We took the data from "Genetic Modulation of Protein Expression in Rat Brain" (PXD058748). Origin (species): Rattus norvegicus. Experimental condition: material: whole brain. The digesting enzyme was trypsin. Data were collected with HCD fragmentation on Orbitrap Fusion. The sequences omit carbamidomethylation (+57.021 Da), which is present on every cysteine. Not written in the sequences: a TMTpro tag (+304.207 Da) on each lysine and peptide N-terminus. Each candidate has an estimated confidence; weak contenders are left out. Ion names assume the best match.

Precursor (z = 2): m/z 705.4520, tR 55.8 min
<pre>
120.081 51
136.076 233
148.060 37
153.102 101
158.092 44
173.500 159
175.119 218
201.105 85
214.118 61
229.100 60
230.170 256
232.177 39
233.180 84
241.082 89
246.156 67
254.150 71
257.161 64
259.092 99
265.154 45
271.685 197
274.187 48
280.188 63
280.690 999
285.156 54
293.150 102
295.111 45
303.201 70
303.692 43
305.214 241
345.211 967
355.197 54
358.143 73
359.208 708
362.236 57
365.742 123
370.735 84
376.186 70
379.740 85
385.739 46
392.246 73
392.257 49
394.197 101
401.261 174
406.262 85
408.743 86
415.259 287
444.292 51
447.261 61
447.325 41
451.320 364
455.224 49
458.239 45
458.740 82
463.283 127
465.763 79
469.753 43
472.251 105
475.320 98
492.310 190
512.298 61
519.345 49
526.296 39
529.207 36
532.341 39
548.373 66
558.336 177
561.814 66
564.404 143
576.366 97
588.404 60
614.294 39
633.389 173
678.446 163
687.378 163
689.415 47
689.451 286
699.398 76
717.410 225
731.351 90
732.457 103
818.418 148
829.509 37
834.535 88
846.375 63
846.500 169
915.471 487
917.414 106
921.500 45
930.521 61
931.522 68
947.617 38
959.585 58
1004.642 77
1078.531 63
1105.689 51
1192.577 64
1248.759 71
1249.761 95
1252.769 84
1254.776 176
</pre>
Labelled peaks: y1 +K at 451.320; y2 +L at 564.404; y3 +N at 678.446; y5 +GV at 834.535; y6 +L at 947.617; y7 +G at 1004.642; b1 +T at 406.262; b2 +G at 463.283; b3 +L at 576.366; b4 +G at 633.389; b5 +V at 732.457; b6 +N at 846.500; b7 +L at 959.585; a3 at 548.373; whole tag at 305.214
Best candidate: TGLGVNLK
ID confidence: fairly confident
Modified residues: only the fixed ones | Elemental formula: C51[13C]14H114N12[15N]4O17 | Theoretical neutral mass: 1408.8899 Da | Explained intensity: 16% | Bonds covered: 7 of 7 | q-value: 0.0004 | Neutral mass: 1408.889 Da | Order taken from the database: none